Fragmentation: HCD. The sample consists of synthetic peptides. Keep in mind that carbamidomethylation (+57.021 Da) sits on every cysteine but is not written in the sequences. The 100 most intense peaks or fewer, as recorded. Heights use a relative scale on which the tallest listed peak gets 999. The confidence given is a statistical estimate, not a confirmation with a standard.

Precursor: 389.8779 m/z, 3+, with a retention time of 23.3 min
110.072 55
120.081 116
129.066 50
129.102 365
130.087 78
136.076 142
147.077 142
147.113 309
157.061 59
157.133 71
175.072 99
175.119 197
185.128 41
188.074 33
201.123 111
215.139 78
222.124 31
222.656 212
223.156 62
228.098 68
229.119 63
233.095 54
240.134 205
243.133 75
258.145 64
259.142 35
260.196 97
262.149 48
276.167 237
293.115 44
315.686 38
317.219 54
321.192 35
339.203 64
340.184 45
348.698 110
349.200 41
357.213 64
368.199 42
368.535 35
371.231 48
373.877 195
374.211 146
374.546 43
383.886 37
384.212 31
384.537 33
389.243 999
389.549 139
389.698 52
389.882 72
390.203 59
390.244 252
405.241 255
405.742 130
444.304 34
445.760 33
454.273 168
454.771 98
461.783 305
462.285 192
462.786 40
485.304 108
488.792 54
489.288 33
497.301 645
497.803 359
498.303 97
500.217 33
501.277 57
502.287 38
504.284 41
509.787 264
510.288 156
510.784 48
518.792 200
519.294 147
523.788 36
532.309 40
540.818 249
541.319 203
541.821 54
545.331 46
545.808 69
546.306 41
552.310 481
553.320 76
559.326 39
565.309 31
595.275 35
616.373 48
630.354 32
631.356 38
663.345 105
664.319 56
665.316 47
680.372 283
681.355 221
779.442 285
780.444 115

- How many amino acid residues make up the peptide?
  It contains 9 residues.

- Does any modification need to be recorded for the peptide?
  No reportable modification.

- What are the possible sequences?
  MEKVQYLTR
Reliability: very strong

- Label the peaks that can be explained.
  {"136.076": "imm(Y)", "175.119": "y1", "233.095": "a2", "259.142": "y2-NH3", "276.167": "y2", "339.203": "int. EKV-H2O", "357.213": "int. EKV", "445.760": "y7-NH3++", "454.273": "y7++", "454.771": "y7++ M+1", "504.284": "int. VQYL", "509.787": "y8-H2O++", "510.288": "y8-H2O++ M+1", "518.792": "y8++", "519.294": "int. KVQY", "552.310": "y4", "663.345": "y5-NH3", "680.372": "y5", "779.442": "y6", "780.444": "y6 M+1"}

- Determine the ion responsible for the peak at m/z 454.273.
  What appears at m/z 454.273 is y7++, namely the last 7 residues (KVQYLTR), charge 2+.

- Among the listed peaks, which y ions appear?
  y1, y2, y4, y5, y6, y7 and y8.